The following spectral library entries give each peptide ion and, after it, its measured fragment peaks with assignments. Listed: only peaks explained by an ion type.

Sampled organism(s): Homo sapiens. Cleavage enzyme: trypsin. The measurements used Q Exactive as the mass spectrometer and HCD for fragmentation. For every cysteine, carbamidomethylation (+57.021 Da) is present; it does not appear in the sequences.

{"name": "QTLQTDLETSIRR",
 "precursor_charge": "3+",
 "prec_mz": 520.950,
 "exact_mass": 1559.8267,
 "masses": [101.071, 112.087, 175.119, 202.118, 212.103, 213.087, 230.113, 316.696, 381.215, 437.758, 495.271, 514.945, 545.795, 600.818, 601.312, 609.824, 615.355, 632.383, 666.366, 669.321, 716.892],
 "heights": [20, 8, 37, 9, 22, 11, 9, 23, 12, 82, 26, 91, 100, 23, 80, 65, 13, 8, 77, 14, 29],
 "ion": ["a1", "R-NH3 immonium", "y1", "a2", "b2-H2O", "b2-NH3", "b2", "y5++", "y6++", "y7++", "y8++", "parent-H2O+++", "y9++", "y10-H2O++", "y10-NH3++", "y10++", "y5-NH3", "y5", "y11++", "b6-H2O", "y12++"]}
Assignment confidence: high

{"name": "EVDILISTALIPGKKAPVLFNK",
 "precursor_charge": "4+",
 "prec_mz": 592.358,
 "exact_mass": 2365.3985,
 "masses": [120.081, 129.102, 199.180, 201.123, 211.108, 227.175, 229.118, 242.113, 260.124, 261.156, 283.176, 286.176, 326.134, 342.202, 344.145, 373.208, 408.224, 439.218, 457.229, 552.303, 570.313, 599.868, 656.410, 712.953, 717.429, 748.470, 788.465, 798.994, 842.510, 899.052, 899.552, 916.560, 1198.729],
 "heights": [10, 19, 55, 100, 18, 20, 36, 14, 18, 15, 13, 16, 24, 19, 13, 37, 13, 23, 14, 10, 11, 100, 20, 11, 26, 19, 14, 17, 55, 11, 13, 11, 83],
 "ion": ["F immonium", "y1-H2O", "internal IL-CO", "a2", "b2-H2O", "internal IL", "b2", "internal STA-H2O", "internal STA", "y2", "internal PGK", "internal TAL", "b3-H2O", "internal DIL", "b3", "internal ISTA", "y3", "b4-H2O", "b4", "b5-H2O", "b5", "y11++", "y12++", "y13++", "y6", "y14++", "y7", "y15++", "y16++", "y17++", "y17++ 13C", "y8", "y11"]}
Assignment confidence: high

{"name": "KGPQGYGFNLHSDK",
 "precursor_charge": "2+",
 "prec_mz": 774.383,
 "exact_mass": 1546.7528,
 "masses": [101.071, 110.071, 129.102, 147.112, 226.118, 262.139, 349.170, 486.230, 600.298, 643.813, 672.819, 681.825, 701.328, 710.332, 765.374, 917.446, 949.448, 1034.532, 1062.534, 1080.502, 1137.530, 1199.592, 1248.557, 1419.658],
 "heights": [11, 62, 72, 29, 32, 21, 100, 70, 23, 26, 16, 52, 93, 50, 71, 63, 30, 19, 78, 21, 77, 53, 20, 52],
 "ion": ["Q immonium", "H immonium", "y1-H2O", "y1", "internal PQ", "y2", "y3", "y4", "b11++", "b12++", "y12-H2O++", "y12++", "b13++", "y13++", "parent-H2O++", "y8", "b9", "a10", "b10", "y9", "y10", "b11", "y11-NH3", "y13"]}
Assignment confidence: high

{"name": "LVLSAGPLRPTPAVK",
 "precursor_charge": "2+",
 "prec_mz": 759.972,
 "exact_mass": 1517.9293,
 "masses": [129.102, 130.086, 147.113, 185.165, 201.123, 213.160, 246.181, 326.244, 414.271, 597.353, 653.895, 907.570, 978.609, 1035.629, 1105.671, 1106.667, 1193.698, 1273.762, 1306.782, 1344.835, 1372.832],
 "heights": [23, 20, 38, 83, 18, 100, 17, 16, 23, 24, 50, 12, 33, 69, 17, 48, 80, 20, 57, 12, 20],
 "ion": ["y1-H2O", "y1-NH3", "y1", "a2", "internal LS", "b2", "y2", "b3", "y4", "y12++", "y13++", "b9", "y9", "y10", "b11", "y11", "y12", "b13", "y13", "a14", "b14"]}
Assignment confidence: high

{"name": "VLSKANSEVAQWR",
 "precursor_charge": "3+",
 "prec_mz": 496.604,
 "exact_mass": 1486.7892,
 "masses": [102.055, 175.119, 185.165, 213.160, 216.134, 269.161, 287.171, 344.172, 361.198, 472.229, 489.256, 560.293, 594.809, 629.322, 629.815, 638.325, 659.361, 694.865, 788.403, 811.430, 829.440, 875.435, 989.478, 1043.492, 1060.515],
 "heights": [11, 20, 65, 21, 23, 7, 7, 10, 20, 6, 31, 100, 13, 6, 7, 27, 66, 12, 17, 6, 16, 21, 32, 7, 61],
 "ion": ["E immonium", "y1", "a2", "b2", "internal SK", "internal SKA-H2O", "internal SKA", "y2-NH3", "y2", "y3-NH3", "y3", "y4", "y10++", "y11-H2O++", "y11-NH3++", "y11++", "y5", "y12++", "y6", "b8-H2O", "b8", "y7", "y8", "y9-NH3", "y9"]}
Assignment confidence: high

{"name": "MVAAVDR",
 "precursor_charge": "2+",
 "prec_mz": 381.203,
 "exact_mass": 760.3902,
 "masses": [104.053, 112.087, 115.087, 143.081, 143.118, 157.108, 158.092, 171.112, 175.119, 203.121, 231.116, 242.149, 273.119, 290.145, 302.153, 372.187, 389.213, 443.225, 460.251, 513.277, 514.260, 531.287, 630.356],
 "heights": [24, 1, 2, 3, 2, 1, 3, 2, 27, 77, 13, 3, 8, 3, 2, 4, 6, 1, 17, 1, 3, 100, 23],
 "ion": ["M immonium", "R-NH3 immonium", "internal AA-CO", "internal AA", "internal VA-CO", "y1-H2O", "y1-NH3", "internal VA", "y1", "a2", "b2", "internal VAA", "y2-NH3", "y2", "b3", "y3-NH3", "y3", "y4-NH3", "y4", "y5-H2O", "y5-NH3", "y5", "y6"]}
Assignment confidence: high